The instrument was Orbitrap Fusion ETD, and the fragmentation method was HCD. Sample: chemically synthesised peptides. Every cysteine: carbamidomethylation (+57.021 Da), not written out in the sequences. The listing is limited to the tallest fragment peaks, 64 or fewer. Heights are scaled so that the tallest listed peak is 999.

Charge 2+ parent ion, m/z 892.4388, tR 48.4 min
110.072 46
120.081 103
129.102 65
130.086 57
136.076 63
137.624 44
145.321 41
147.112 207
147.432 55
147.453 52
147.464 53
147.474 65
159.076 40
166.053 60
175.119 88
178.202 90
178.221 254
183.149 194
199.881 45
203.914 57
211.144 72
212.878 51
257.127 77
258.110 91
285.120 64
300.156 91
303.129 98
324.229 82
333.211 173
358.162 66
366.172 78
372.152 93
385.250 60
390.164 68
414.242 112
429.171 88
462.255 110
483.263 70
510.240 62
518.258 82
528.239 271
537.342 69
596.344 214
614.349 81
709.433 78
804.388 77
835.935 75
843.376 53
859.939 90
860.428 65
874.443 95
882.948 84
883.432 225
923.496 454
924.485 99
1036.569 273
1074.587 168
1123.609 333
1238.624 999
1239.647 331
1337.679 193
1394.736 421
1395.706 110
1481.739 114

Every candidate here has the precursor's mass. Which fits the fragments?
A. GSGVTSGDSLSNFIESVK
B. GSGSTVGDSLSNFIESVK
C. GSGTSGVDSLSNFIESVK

Pick C, GSGTSGVDSLSNFIESVK. Compare the matched b and y ions: 7 for A, 9 for B and 12 for C.

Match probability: 99%
Fragment annotation: y1 (147.112); y3 (333.211); y4 (462.255); y8 (923.496); y9 (1036.569); y10 (1123.609); y11 (1238.624); y12 (1337.679); y13 (1394.736); y14 (1481.739); b4 (303.129); b5 (390.164); y1-H2O (129.102); y1-NH3 (130.086); b4-H2O (285.120); b5-H2O (372.152); b6-H2O (429.171); b7-H2O (528.239); b10-H2O (843.376); parent-H2O^2+ (883.432); int. GT (159.076); immonium F (120.081); y8 iso1 (924.485); y11 iso1 (1239.647)